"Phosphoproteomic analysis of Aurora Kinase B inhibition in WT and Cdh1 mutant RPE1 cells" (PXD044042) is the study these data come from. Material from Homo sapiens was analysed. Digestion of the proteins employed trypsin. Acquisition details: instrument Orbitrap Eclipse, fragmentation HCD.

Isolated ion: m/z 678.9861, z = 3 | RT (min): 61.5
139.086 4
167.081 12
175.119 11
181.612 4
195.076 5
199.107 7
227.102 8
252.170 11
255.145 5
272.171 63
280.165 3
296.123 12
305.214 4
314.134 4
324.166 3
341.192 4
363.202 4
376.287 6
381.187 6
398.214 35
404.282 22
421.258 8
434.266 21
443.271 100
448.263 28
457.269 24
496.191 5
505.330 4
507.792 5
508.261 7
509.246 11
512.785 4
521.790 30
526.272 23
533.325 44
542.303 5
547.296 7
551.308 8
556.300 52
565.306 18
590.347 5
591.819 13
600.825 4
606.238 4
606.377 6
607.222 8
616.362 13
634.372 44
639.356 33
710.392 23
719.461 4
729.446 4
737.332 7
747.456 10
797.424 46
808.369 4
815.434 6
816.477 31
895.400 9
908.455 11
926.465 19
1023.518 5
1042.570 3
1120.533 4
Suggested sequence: [TMTpro]-VETLS[Phospho]PESALQGS[Phospho]PR (0.99)
Modifications: a TMTpro tag on the N-terminus, phosphorylation on S5 and phosphorylation on S13; Bond coverage: 10 of 14; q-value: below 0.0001; Taxon: Homo sapiens; Stretches of unproven order: S5-E7, L10-Q11, G12-S13
Labelled peaks:
mz,ion
175.119,y1
199.107,PE-CO internal
227.102,PE internal
255.145,y2-NH3
272.171,y2
296.123,PES-H2O internal
305.214,intact tag
314.134,PES internal
341.192,y3-H3PO4
376.287,a1
398.214,y4-H3PO4
404.282,b1
496.191,y4
505.330,a2
526.272,y5-H3PO4
533.325,b2
606.238,y5-H2O
606.377,a3
607.222,y5-NH3
616.362,b3-H2O
634.372,b3
639.356,y6-H3PO4
710.392,y7-H3PO4
719.461,a4
729.446,b4-H2O
737.332,y6
747.456,b4
797.424,y8-H3PO4
808.369,y7
816.477,b5-H3PO4
895.400,y8
926.465,y9-H3PO4
1023.518,y10-H3PO4
1042.570,b7-H3PO4